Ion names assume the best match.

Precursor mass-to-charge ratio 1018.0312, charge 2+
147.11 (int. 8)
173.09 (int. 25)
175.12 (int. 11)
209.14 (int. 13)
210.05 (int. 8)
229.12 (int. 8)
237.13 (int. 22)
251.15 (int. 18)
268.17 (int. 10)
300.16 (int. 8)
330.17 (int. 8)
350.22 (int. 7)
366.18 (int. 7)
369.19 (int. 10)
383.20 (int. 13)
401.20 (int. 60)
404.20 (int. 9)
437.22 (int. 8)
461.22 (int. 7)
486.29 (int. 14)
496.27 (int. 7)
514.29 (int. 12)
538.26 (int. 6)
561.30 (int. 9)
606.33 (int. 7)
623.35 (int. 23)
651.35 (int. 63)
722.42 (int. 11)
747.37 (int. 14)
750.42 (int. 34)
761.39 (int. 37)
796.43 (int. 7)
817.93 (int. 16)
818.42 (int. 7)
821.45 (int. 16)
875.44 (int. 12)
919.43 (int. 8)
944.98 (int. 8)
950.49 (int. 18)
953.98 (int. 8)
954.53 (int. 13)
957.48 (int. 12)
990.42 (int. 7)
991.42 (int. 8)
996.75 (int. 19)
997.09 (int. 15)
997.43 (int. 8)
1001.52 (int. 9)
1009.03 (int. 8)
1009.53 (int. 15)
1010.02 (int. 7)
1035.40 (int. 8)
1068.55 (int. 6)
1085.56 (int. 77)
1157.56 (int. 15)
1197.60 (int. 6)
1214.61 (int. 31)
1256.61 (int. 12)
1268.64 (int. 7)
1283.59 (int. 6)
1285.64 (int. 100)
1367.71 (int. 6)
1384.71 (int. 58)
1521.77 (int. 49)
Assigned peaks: 147.11 is y1, 173.09 is b2, 209.14 is internal-HV-CO, 229.12 is internal-ID, 237.13 is internal-HV, 251.15 is internal-IH, 268.17 is b3-H2O, 300.16 is internal-VAE, 330.17 is internal-TID, 350.22 is internal-IHV, 366.18 is internal-DIH, 383.20 is b4-H2O, 401.20 is b4, 486.29 is a5, 496.27 is b5-H2O, 514.29 is b5, 561.30 is y4, 623.35 is a6, 651.35 is b6, 722.42 is a7, 747.37 is y6, 750.42 is b7, 761.39 is y13(2+), 817.93 is y14(2+), 821.45 is b8, 875.44 is y7, 944.98 is b17(2+), 950.49 is b9, 1009.03 is precursor-H2O(2+), 1009.53 is precursor-NH3(2+), 1068.55 is y9-NH3, 1085.56 is y9, 1197.60 is y10-NH3, 1214.61 is y10, 1285.64 is y11, 1384.71 is y12, 1521.77 is y13
Leading candidate: ATIDIHVAEPLQGEREEK
Assignment confidence: confident, 99%
Formula: C87H143N25O31; Calculated monoisotopic mass: 2034.0382 Da; Precursor mass error: +4.7 ppm; Intensity explained: 77%; Organism: Caenorhabditis elegans; Observed mass: 2034.048 Da; Order not fixed by the main ion series: A1-T2, I3-D4, P10-L11, G13-E14, R15-E17

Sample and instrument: The study's record names Caenorhabditis elegans and Homo sapiens. Proteins were cut into peptides with trypsin. Recorded with HCD fragmentation (instrument: Q Exactive HF).